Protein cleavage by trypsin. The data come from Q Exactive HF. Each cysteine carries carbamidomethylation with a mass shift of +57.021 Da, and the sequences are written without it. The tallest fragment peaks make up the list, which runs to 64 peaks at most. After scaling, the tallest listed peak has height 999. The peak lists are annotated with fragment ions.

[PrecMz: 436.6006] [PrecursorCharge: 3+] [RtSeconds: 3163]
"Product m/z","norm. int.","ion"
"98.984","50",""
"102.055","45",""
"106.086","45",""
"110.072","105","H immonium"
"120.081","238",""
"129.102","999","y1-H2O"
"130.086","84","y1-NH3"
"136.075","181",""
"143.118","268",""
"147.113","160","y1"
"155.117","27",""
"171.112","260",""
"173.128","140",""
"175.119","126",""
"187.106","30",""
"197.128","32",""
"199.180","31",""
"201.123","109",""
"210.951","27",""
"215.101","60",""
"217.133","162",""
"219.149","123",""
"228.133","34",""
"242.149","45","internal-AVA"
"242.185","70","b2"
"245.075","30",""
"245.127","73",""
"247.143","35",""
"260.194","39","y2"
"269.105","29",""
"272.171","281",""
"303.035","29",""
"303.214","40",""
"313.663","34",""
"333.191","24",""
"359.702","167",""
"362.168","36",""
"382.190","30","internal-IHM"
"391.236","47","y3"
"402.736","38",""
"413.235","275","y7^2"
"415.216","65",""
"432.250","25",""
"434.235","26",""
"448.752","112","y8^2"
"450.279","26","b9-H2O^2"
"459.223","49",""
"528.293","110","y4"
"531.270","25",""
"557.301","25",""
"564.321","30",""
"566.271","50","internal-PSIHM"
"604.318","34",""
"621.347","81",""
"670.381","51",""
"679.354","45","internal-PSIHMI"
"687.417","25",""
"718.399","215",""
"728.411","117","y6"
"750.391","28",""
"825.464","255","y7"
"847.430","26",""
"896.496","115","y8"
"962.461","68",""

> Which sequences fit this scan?
LKAVAPSIHMIK (secure, 99%)

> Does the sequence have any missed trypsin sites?
Total missed: 1 (after K2).